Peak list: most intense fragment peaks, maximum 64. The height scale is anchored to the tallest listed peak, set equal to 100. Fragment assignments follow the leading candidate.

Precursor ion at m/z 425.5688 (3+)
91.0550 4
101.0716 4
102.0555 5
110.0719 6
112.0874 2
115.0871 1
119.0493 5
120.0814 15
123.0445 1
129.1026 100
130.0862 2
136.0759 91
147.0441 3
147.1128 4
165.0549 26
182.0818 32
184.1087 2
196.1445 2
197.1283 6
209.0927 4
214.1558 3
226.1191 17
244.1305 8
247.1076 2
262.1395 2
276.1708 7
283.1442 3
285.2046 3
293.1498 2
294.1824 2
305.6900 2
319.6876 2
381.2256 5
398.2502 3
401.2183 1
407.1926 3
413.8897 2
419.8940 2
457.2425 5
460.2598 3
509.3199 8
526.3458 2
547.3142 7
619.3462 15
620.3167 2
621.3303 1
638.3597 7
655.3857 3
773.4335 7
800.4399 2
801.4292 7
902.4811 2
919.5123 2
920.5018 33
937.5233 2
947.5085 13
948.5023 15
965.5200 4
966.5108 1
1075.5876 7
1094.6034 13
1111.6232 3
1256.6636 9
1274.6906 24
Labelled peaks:
101.0716  a1
102.0555  imm E
112.0874  imm R-NH3
120.0814  imm F
136.0759  imm Y
182.0818  y1
214.1558  a2
276.1708  int. FK
285.2046  int. RK
293.1498  y2-NH3
319.6876  b5-NH3++
381.2256  b3-NH3
398.2502  b3
401.2183  b6-NH3++
419.8940  parent-NH3+++
457.2425  y3
509.3199  b4-NH3
526.3458  b4
547.3142  b8++
620.3167  y4
638.3597  b5-NH3
655.3857  b5
800.4399  b6-H2O
801.4292  b6-NH3
937.5233  a7
947.5085  b7-H2O
948.5023  b7-NH3
965.5200  b7
1075.5876  b8-H2O
1274.6906  parent
Top hit: QIRKEYFKY - 99%
Molecular formula: C61H91N15O15
Theoretical neutral mass: 1273.6819 Da
Mass error: +2.1 ppm
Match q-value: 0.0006
Species: Homo sapiens

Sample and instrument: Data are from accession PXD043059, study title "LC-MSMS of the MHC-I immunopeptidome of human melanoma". Derived from Homo sapiens. Recorded for this sample: extract: MHC class I immunoprecipitated peptides. Digestion: none; peptides measured without protease treatment. The spectra were recorded on orbitrap.